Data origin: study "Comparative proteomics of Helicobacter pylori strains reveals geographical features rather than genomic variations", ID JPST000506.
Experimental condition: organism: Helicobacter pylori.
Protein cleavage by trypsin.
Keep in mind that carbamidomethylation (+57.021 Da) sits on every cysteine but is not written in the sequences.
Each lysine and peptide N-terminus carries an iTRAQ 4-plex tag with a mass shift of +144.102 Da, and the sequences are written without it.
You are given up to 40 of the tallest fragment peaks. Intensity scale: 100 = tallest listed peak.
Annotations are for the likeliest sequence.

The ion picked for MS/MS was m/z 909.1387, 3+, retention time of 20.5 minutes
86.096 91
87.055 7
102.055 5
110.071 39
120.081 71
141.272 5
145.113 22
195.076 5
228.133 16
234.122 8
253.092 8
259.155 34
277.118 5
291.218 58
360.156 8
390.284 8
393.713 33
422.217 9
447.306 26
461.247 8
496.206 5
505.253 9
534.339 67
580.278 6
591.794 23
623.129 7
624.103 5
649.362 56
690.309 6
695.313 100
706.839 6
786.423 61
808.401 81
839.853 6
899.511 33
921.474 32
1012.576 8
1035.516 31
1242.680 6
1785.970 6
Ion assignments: imm. L/I 86.096, imm. N 87.055, imm. E 102.055, imm. H 110.071, imm. F 120.081, internal LN 228.133, internal HD 253.092, b1+ 259.155, internal FE 277.118, y1+ 291.218, y2+ 390.284, y6++ 393.713, b2+ 422.217, y3+ 447.306, b3-H2O+ 505.253, y4+ 534.339, b4+ 580.278, y5+ 649.362, b5+ 695.313, y6+ 786.423, b6+ 808.401, y7+ 899.511, b7+ 921.474, y8+ 1012.576, b8+ 1035.516, y10+ 1242.680
Assignment: NYTGDILNFETATELLHDSGVK
Confidence in the match: 99%
Precursor error: +3.4 ppm
Explained intensity: 88%
Measured neutral mass: 2724.394 Da